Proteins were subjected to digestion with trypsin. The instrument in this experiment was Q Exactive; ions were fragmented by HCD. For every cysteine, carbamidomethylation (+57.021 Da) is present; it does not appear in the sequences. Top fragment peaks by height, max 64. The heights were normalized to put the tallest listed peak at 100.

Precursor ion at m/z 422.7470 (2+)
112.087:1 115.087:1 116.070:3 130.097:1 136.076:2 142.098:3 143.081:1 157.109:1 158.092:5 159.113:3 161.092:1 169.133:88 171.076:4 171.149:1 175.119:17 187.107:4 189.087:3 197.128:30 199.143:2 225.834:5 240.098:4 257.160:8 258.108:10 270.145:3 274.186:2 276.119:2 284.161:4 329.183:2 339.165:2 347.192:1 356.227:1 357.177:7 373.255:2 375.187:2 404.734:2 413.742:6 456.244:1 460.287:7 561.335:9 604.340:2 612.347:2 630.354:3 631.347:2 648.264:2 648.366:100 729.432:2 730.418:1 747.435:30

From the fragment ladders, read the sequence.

A precursor at m/z 422.7470 with charge 2+ means a neutral mass of 843.479 Da.

Reading from the C-terminal end, the y series starts at water plus a proton (19.018):
y1 175.119: +156.101 = R
y2 274.186: +99.067 = V
y3 373.255: +99.069 = V
y4 460.287: +87.032 = S
y5 561.335: +101.048 = T
y6 648.366: +87.031 = S
y7 747.435: +99.069 = V
Step from the last y ion to MH+: 97.05 = P

Reading from the N-terminal end, the b series starts at a proton (1.007):
b2 197.128: +196.121 = maybe P + V; order not shown
b3 284.161: +87.033 = S

Record: peptide PVSTSVVR, matched; mass 843.481 Da, calculated.

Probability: 0.99
Fragment ions: [(112.087, "imm(R-NH3)"), (157.109, "y1-H2O"), (158.092, "y1-NH3"), (159.113, "int(VS-CO)"), (161.092, "int(ST-CO)"), (169.133, "a2"), (171.076, "int(ST-H2O)"), (171.149, "int(VV-CO)"), (175.119, "y1"), (187.107, "int(VS)"), (189.087, "int(ST)"), (197.128, "b2"), (199.143, "int(VV)"), (257.160, "y2-NH3"), (258.108, "int(STS-H2O)"), (274.186, "y2"), (276.119, "int(STS)"), (284.161, "b3"), (356.227, "y3-NH3"), (373.255, "y3"), (375.187, "int(VSTS)"), (413.742, "precursor-H2O++"), (460.287, "y4"), (561.335, "y5"), (630.354, "y6-H2O"), (648.366, "y6"), (747.435, "y7")]